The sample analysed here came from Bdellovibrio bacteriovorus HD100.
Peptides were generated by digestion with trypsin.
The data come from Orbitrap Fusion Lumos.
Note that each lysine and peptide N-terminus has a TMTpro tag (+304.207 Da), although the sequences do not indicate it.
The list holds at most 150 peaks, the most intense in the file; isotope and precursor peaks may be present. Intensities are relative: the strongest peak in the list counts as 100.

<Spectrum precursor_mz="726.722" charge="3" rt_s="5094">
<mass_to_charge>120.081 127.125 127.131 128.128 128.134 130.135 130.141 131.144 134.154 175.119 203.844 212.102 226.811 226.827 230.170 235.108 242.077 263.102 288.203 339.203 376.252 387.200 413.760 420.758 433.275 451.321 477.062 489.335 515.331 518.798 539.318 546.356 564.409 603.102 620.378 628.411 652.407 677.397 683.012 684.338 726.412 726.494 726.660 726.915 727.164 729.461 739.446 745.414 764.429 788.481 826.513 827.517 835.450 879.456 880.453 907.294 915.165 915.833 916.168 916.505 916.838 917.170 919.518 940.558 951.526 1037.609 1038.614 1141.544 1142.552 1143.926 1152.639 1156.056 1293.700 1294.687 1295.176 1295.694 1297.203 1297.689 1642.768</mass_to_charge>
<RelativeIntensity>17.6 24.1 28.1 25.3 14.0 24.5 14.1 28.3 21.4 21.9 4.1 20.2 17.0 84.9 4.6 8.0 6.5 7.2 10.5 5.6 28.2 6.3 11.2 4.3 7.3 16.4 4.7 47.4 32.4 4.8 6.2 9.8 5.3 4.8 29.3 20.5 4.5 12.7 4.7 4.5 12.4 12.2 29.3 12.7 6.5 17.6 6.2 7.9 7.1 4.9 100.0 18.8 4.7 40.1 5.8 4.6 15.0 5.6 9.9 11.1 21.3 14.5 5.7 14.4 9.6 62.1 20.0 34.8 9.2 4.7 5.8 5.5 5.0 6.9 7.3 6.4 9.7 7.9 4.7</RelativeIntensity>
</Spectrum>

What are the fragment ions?
175.119 y1 +R; 288.203 y2 +L; 515.331 y5 +GAV; 628.411 y6 +L; 729.461 y7 +T; 826.513 y8 +P; 413.760 y8²⁺; 940.558 y9 +N; 1037.609 y10 +P; 1152.639 y11 +D; 376.252 b1 +A; 489.335 b2 +L; 620.378 b3 +M; 677.397 b4 +G; 764.429 b5 +S; 879.456 b6 +D; 1141.544 b8 +FD; 212.102 internal-PN; 235.108 internal-DF-CO; 263.102 internal-DF; 539.318 internal-PTLGAV; 120.081 immonium F; 127.125 reporter; 127.131 reporter; 128.128 reporter; 128.134 reporter; 130.135 reporter; 130.141 reporter; 131.144 reporter; 134.154 reporter; 827.517 y8 M+1; 880.453 b6 M+1; 1038.614 y10 M+1; 1142.552 b8 M+1

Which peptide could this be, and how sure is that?
ALMGSDFDPNPTLGAVLR, high

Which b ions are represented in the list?
b1, b2, b3, b4, b5, b6 and b8.

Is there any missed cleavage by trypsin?
No, none.

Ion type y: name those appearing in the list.
y1, y2, y5, y6, y7, y8, y9, y10 and y11.